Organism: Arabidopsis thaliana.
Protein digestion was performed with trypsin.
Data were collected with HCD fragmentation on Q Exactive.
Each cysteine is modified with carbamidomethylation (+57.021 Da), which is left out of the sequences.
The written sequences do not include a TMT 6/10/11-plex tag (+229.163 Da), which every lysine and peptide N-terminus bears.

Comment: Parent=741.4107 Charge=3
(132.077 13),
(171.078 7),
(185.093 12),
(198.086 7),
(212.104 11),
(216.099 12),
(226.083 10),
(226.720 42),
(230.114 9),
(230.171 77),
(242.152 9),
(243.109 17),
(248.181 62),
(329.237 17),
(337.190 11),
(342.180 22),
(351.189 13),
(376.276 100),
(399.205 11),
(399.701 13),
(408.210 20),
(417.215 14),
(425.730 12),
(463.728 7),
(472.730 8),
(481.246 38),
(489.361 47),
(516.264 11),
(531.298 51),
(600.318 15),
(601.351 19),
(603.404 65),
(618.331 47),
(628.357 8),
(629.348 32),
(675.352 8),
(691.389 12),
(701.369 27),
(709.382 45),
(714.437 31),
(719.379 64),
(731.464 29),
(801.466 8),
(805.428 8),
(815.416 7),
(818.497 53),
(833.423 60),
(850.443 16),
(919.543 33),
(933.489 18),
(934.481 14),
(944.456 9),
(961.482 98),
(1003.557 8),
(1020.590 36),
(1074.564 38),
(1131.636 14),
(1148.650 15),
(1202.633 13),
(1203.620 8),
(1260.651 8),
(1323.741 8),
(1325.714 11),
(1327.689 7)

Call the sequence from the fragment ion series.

Precursor neutral mass is 2221.210 Da (m/z 741.4107, charge state 3+).

The y ladder begins at 19.018 (water plus a proton) and is read from the C-terminus:
y1 376.276: +357.258 = K(+229.16)
y2 489.361: +113.085 = L/I
y3 603.404: +114.043 = N
y4 731.464: +128.060 = Q
y5 818.497: +87.033 = S
y6 919.543: +101.046 = T
y7 1020.590: +101.047 = T
y8 1148.650: +128.060 = Q
Last y -> MH+ (whole peptide): 1073.57 = unidentified residues

b-ion series, N-terminus onward, starting at 1.007 (a proton):
b1 329.237: +328.230 = V with the terminal +229.16
b3 531.298: +202.061 = a gap that could be A + M, or D + S
b4 618.331: +87.033 = S
b5 719.379: +101.048 = T
b6 833.423: +114.044 = N
b7 961.482: +128.059 = Q
b8 1074.564: +113.082 = L/I
b9 1202.633: +128.069 = Q

What the steps support is V{202.061}STNQLQTTSQNLK; they leave the rest open. L stands for leucine or isoleucine, which have the same mass.

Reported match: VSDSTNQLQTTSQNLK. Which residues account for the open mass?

202.061: SD, 202.059 by calculation
Its calculated mass is 2221.196 Da, and the precursor gives 2221.210.

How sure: 99%
Matched peaks: internal-TN-H2O (198.086); internal-QT-H2O (212.104); internal-TN (216.099); internal-QT (230.114); intact tag (230.171); internal-QL (242.152); internal-NQ (243.109); b1 (329.237); y1 (376.276); y2 (489.361); b3 (531.298); b4-H2O (600.318); y3 (603.404); b4 (618.331); a5 (691.389); b5-H2O (701.369); y4-NH3 (714.437); b5 (719.379); y4 (731.464); y5-NH3 (801.466); a6 (805.428); b6-H2O (815.416); y5 (818.497); b6 (833.423); y6 (919.543); a7 (933.489); a7 M+1 (934.481); b7-NH3 (944.456); b7 (961.482); y7-NH3 (1003.557); y7 (1020.590); b8 (1074.564); y8 (1148.650); b9 (1202.633); b9 M+1 (1203.620)